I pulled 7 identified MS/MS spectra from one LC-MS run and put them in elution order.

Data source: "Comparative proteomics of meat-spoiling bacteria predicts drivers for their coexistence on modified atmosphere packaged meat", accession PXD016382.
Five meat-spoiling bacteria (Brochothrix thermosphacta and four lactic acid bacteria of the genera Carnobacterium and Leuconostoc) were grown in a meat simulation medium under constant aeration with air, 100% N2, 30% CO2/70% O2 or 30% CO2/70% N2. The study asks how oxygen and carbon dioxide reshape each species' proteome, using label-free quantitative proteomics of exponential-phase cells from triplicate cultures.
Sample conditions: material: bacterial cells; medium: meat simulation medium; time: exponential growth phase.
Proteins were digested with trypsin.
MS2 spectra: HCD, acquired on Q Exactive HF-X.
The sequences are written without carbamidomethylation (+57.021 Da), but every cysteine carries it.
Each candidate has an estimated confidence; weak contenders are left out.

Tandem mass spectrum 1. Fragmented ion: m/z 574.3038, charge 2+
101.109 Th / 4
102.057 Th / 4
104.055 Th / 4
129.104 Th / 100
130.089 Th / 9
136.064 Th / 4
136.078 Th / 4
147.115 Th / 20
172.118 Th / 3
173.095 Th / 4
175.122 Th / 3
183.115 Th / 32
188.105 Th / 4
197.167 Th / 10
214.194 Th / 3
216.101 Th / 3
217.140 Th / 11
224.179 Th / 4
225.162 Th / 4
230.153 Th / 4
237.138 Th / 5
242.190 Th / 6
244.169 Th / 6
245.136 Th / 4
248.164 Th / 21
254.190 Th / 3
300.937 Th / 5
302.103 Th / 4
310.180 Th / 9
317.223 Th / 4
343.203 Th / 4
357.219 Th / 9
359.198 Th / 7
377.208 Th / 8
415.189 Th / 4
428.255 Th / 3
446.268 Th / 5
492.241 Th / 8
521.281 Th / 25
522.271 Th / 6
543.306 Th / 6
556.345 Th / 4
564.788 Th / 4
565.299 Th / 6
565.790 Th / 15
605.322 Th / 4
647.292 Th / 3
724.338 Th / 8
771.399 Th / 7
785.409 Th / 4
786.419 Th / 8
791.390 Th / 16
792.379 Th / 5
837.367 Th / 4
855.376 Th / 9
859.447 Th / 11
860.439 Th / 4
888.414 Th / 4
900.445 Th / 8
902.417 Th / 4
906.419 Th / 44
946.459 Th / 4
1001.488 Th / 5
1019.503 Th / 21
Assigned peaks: [(101.109, "a1"), (102.057, "imm(E)"), (129.104, "y1-H2O"), (130.089, "y1-NH3"), (147.115, "y1"), (214.194, "a2"), (224.179, "b2-H2O"), (225.162, "b2-NH3"), (230.153, "y2-H2O"), (242.190, "b2"), (248.164, "y2"), (302.103, "internal DGE"), (357.219, "b3"), (359.198, "y3-H2O"), (377.208, "y3"), (415.189, "internal IDGE"), (492.241, "b9-H2O++"), (565.299, "parent-H2O++"), (565.790, "parent-NH3++"), (605.322, "y5"), (771.399, "b7"), (791.390, "y7"), (888.414, "y8-H2O"), (900.445, "b8"), (906.419, "y8"), (1001.488, "b9"), (1019.503, "y9")]
Sequence: KIDGEIDETK (prob. 99%)
Monoisotopic mass: 1146.5768 Da
Precursor mass error: +14.1 ppm
Matched intensity: 60%

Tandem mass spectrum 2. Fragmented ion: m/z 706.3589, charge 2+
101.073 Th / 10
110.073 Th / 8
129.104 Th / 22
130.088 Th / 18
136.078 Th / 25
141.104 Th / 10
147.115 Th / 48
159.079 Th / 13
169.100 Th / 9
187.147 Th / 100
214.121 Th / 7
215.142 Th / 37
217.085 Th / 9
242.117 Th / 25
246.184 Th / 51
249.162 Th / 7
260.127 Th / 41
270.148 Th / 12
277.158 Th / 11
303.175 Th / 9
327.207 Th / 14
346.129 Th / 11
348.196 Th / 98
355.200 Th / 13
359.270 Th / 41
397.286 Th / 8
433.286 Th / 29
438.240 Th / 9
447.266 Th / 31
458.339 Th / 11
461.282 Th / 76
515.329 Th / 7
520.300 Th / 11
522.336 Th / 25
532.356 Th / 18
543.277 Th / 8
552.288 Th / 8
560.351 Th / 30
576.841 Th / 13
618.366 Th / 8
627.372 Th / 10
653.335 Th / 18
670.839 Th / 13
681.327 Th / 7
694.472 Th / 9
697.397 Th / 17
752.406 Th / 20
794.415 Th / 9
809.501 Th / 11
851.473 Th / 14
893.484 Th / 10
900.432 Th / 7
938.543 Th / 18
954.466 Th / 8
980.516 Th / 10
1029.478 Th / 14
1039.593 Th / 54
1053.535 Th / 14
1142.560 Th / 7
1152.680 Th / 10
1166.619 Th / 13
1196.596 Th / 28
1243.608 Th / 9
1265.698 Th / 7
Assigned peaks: [(101.073, "imm(Q)"), (110.073, "imm(H)"), (129.104, "y1-H2O"), (130.088, "y1-NH3"), (141.104, "a2"), (147.115, "y1"), (169.100, "b2"), (270.148, "b3"), (543.277, "y4"), (670.839, "y11++"), (900.432, "y7"), (1029.478, "y8"), (1142.560, "y9"), (1243.608, "y10")]
Sequence: APTIEEIDHQMK (prob. 90%)
Monoisotopic mass: 1410.6813 Da
Precursor mass error: +15.5 ppm
Matched intensity: 15%
Protein: tRNA pseudouridine synthase B (truB, A0A7Z8CWX5)
Likely interfering peptide: TGTITEDHVVLVK (2+), giving b2 159.079, y2 246.184, b3 260.127, y3 359.270, y4 458.339, y6 694.472, y7 809.501, y8 938.543, b9 954.466, y9 1039.593, b10 1053.535, y10 1152.680, b11 1166.619

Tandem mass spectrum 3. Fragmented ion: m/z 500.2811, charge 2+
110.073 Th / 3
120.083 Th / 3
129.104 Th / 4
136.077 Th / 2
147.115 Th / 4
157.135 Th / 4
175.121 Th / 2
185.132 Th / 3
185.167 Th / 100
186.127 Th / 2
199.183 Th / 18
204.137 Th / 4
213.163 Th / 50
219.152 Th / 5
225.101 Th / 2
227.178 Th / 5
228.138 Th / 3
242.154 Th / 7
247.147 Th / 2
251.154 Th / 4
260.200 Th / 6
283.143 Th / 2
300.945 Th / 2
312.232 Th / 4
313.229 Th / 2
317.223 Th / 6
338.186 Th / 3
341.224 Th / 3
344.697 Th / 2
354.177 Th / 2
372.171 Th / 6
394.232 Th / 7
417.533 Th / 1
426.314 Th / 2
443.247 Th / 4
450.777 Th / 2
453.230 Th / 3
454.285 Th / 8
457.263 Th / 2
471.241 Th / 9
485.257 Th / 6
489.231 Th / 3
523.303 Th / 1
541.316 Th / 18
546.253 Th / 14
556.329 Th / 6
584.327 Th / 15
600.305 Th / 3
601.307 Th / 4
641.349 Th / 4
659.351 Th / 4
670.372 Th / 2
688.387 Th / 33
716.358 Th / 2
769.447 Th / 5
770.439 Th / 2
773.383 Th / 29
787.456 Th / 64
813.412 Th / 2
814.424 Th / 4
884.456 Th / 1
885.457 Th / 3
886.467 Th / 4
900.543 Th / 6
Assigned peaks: [(175.121, "y1"), (199.183, "a2"), (227.178, "b2"), (313.229, "a4"), (341.224, "b4"), (489.231, "y4"), (546.253, "y5"), (716.358, "y7"), (773.383, "y8"), (886.467, "y9")]
Sequence: LLGGIGPCGR (prob. 90%)
Monoisotopic mass: 998.5331 Da
Precursor mass error: +14.5 ppm
Matched intensity: 15%

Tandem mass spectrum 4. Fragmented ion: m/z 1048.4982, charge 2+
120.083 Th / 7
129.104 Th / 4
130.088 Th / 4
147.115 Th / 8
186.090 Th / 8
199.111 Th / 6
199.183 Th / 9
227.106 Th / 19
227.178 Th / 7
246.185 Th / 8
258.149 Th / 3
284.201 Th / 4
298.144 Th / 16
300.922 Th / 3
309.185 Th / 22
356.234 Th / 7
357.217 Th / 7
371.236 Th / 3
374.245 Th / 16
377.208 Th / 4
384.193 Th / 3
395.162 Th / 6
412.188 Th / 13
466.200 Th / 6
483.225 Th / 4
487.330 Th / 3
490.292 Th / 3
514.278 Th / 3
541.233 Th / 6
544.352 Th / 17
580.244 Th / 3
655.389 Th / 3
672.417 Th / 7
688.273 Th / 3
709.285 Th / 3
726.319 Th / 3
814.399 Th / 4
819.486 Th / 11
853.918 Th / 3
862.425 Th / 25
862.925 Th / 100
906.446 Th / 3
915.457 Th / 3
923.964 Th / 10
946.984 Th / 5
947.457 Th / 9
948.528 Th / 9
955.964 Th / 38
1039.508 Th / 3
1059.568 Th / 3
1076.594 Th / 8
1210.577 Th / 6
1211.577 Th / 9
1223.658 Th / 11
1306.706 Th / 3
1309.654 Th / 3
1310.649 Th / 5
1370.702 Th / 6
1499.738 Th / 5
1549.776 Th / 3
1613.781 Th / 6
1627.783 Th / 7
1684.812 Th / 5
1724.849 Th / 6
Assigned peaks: [(120.083, "imm(F)"), (129.104, "y1-H2O"), (130.088, "y1-NH3"), (147.115, "y1"), (186.090, "b2"), (199.111, "internal PE-CO"), (227.106, "internal PE"), (246.185, "y2"), (298.144, "internal PEA"), (356.234, "y3-H2O"), (357.217, "y3-NH3"), (374.245, "y3"), (384.193, "a4"), (395.162, "b4-NH3"), (412.188, "b4"), (466.200, "b5-NH3"), (483.225, "b5"), (487.330, "y4"), (541.233, "internal PEANE"), (544.352, "y5"), (580.244, "b6-NH3"), (655.389, "y6-NH3"), (672.417, "y6"), (688.273, "internal PEANEM(+15.99)"), (709.285, "b7-NH3"), (726.319, "b7"), (819.486, "y7"), (923.964, "y16-CH4SO++"), (947.457, "y16-NH3++"), (948.528, "y8"), (955.964, "y16++"), (1039.508, "parent-H2O++"), (1059.568, "y9-NH3"), (1076.594, "y9"), (1223.658, "y10"), (1370.702, "y11"), (1499.738, "y12"), (1549.776, "y13-CH4SO"), (1613.781, "y13"), (1684.812, "y14")]
Sequence: ANPEANEM(+15.99)FQEFQGIQVK (prob. 90%)
Monoisotopic mass: 2094.9681 Da
Precursor mass error: +6.6 ppm
Matched intensity: 57%
Likely interfering peptide: LIGSPPGYVGYDEAGQLTEK (2+), giving b2 227.178, b3 284.201, b4 371.236, y3 377.208, y4 490.292, y11 1210.577

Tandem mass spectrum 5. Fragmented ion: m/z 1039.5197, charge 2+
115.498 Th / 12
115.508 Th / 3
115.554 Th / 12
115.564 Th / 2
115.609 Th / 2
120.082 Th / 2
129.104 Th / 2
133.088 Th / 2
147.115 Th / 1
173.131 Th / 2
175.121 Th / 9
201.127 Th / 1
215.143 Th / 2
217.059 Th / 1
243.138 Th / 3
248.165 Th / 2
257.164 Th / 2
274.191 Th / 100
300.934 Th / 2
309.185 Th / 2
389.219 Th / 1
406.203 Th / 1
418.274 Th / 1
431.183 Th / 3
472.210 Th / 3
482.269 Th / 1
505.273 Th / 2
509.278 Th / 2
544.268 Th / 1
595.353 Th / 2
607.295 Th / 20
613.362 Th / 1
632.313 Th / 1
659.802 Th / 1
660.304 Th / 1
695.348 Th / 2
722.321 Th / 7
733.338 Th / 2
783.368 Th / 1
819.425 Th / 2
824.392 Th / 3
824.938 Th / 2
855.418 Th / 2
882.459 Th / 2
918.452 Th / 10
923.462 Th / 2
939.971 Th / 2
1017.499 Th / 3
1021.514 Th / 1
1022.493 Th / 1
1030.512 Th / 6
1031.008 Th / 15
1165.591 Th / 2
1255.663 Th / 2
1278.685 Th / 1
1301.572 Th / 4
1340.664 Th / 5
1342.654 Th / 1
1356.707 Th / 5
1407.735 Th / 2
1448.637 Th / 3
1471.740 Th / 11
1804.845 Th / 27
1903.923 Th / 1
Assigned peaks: [(120.082, "imm(F)"), (175.121, "y1"), (215.143, "a2"), (243.138, "b2"), (257.164, "y2-NH3"), (274.191, "y2"), (389.219, "y3"), (595.353, "b6-H2O"), (607.295, "y5"), (613.362, "b6"), (659.802, "y11++"), (660.304, "y11++ iso1"), (722.321, "y6"), (733.338, "y12++"), (824.392, "y14-H2O++"), (918.452, "y16++"), (1030.512, "parent-H2O++"), (1031.008, "parent-NH3++"), (1301.572, "y11-NH3"), (1356.707, "b12"), (1448.637, "y12-NH3"), (1471.740, "b13"), (1804.845, "b16"), (1903.923, "b17")]
Sequence: IEIGTVFPNNRDDSMDVR (prob. 90%)
Monoisotopic mass: 2076.9899 Da
Precursor mass error: +16.8 ppm
Matched intensity: 72%
Protein: Cell shape-determining protein MreB (mreB, A0A2R7ZZ48)
Likely interfering peptide: SIDDIQELNKVEADNFTK (2+), giving y1 147.115, b2 201.127, y2 248.165, b4 431.183, y4 509.278, b5 544.268, y6 695.348, y8 923.462, b11 1255.663, y11 1278.685, y12 1407.735

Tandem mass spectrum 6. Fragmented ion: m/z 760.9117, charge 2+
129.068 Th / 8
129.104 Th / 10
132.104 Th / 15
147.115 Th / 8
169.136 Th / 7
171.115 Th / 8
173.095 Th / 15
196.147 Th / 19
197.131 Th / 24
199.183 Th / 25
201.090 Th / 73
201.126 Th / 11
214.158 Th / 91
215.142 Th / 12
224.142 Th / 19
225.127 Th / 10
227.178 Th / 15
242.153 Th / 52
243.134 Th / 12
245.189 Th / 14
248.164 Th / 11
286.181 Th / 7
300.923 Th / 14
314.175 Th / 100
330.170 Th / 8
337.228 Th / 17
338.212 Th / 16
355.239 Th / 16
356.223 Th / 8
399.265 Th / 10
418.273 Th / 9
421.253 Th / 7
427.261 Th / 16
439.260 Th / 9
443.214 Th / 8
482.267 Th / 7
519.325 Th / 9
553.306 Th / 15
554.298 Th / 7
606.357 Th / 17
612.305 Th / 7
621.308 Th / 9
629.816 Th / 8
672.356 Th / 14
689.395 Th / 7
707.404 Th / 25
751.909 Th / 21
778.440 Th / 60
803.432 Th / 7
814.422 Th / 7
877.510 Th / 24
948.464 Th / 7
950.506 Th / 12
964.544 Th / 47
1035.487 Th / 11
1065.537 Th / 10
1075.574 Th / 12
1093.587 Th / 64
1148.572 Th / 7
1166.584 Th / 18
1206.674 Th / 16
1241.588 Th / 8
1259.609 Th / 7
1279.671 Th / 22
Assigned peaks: [(132.104, "y1"), (214.158, "a2"), (224.142, "b2-H2O"), (225.127, "b2-NH3"), (227.178, "y2-H2O"), (242.153, "b2"), (245.189, "y2"), (330.170, "internal LTD"), (337.228, "b3-H2O"), (338.212, "b3-NH3"), (355.239, "b3"), (439.260, "b4-NH3"), (553.306, "b5-H2O"), (629.816, "b11-H2O++"), (689.395, "y6"), (751.909, "parent-H2O++"), (803.432, "y7"), (814.422, "b7-H2O"), (950.506, "y8"), (1065.537, "y9"), (1148.572, "y10-H2O"), (1166.584, "y10"), (1259.609, "b11-NH3"), (1279.671, "y11")]
Sequence: QILTDFNKNDSLI (prob. 99%)
Monoisotopic mass: 1519.7882 Da
Precursor mass error: +13.6 ppm
Matched intensity: 36%
Likely interfering peptide: AELIESVATSTGLTK (2+), giving y1 147.115, b2 201.090, y2 248.164, b3 314.175, y4 418.273, b4 427.261, y5 519.325, y6 606.357, y7 707.404, y8 778.440, y9 877.510, y10 964.544, y11 1093.587, y12 1206.674

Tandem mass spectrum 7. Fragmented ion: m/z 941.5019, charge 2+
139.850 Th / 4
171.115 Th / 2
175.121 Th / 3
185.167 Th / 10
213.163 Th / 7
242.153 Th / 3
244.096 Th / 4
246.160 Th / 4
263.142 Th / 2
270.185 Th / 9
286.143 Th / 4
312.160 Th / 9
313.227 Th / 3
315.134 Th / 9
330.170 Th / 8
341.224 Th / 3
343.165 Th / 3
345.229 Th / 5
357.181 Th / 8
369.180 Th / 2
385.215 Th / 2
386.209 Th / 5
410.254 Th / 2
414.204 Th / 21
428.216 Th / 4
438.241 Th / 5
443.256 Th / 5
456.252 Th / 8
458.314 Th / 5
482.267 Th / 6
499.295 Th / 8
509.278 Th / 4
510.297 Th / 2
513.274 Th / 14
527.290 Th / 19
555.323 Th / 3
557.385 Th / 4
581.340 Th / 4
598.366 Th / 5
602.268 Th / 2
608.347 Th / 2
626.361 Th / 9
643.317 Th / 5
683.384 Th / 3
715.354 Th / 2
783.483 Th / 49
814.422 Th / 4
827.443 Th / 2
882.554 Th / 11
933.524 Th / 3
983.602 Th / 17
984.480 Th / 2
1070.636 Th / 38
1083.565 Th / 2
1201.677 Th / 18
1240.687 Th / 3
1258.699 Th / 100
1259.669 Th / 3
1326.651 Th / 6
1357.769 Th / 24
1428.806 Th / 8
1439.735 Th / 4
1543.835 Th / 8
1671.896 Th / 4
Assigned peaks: [(312.160, "b3-H2O"), (330.170, "b3"), (443.256, "b4"), (643.317, "y5"), (827.443, "y7"), (1326.651, "y12"), (1439.735, "y13")]
Sequence: DTLILGAQDQAIGFYEK (prob. 90%)
Monoisotopic mass: 1880.9520 Da
Precursor mass error: +19.8 ppm
Matched intensity: 7%